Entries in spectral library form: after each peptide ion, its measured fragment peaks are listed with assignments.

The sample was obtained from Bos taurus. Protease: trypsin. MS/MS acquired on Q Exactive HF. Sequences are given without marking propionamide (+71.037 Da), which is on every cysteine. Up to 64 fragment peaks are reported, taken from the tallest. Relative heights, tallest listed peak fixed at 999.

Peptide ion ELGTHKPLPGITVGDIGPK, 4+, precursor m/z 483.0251
136.075 205
143.082 69
143.117 105
147.113 163 y1
155.081 164
157.097 108
163.434 75
172.107 81
173.129 336
175.118 194
183.149 111
185.165 78
197.128 186
199.180 455
201.123 187
214.119 80
215.138 285 a2
221.128 980
225.098 79
225.122 127 b2-H2O
227.175 188
231.066 62
244.165 210 y2
249.123 146
272.170 102
301.187 273 y3
303.574 105
336.199 84
351.203 112
397.208 111
414.269 456 y4
447.717 226
458.254 76
468.214 204
468.715 222
469.239 86
485.252 197
492.782 213
493.291 94
496.282 127
501.792 74
506.783 222 b10-H2O++
507.278 126 b10-NH3++
529.294 95 y5
549.329 327
563.321 123 b11-H2O++
586.319 999 y6
595.280 118
599.852 92
600.274 211
605.344 86
613.844 117 b12-H2O++
685.384 383 y7
701.113 79
715.299 524
716.307 610
717.301 139
738.401 506
763.414 88 b7
786.437 182 y8
851.483 143
862.374 79
876.501 86 b8
Certainty: almost certain, 99%

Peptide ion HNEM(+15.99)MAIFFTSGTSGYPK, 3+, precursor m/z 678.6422
141.102 207
145.948 212
147.112 352 y1
171.113 218
175.119 468
185.163 357
187.143 263
199.180 902
227.174 596
235.143 344
243.135 281
244.165 775 y2
245.076 227
267.114 280
303.552 227
331.653 199
336.290 221
341.216 356
365.634 368 b6++
512.218 261
528.184 324 b4
614.362 255
659.227 474 b5
668.835 220
709.343 329 y7
718.372 270
730.264 999 b6
789.409 360
796.381 367 y8
833.251 268
843.344 757 b7
897.418 486 y9
898.434 281
990.414 448 b8
999.476 271
1000.464 468
1129.498 783
Certainty: highly likely, 95%
Other candidates: HNEMM(+15.99)AIFFTSGTSGYPK [less likely, 5%]

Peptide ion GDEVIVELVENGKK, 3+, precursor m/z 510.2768
108.419 63
110.071 190
120.081 338
127.050 289
129.102 335 y1-H2O
130.086 215 y1-NH3
136.075 408
145.061 156 a2
147.113 273 y1
155.081 96
157.134 98
159.092 138
171.113 84
173.056 364 b2
173.092 320
173.128 393
175.119 216
183.113 97
183.149 147
185.165 417
197.129 87
199.180 580
201.087 309
201.123 228
211.144 150
212.248 59
213.160 219
215.139 73
227.175 203
229.118 238
249.160 261
272.124 161
277.154 86
302.098 151 b3
303.553 78
342.203 229
355.162 133
397.130 134
427.351 74
449.752 99 y8-H2O++
454.229 999
528.609 97
565.332 120
575.312 144 y5
579.283 83
615.413 164
635.381 109
674.377 192 y6
678.358 79
679.374 128
697.317 154
744.462 284
787.466 126 y7
793.403 799
810.396 275
819.495 163
907.471 264
916.510 293 y8
1015.580 130 y9
1054.696 72
Certainty: almost certain, 99%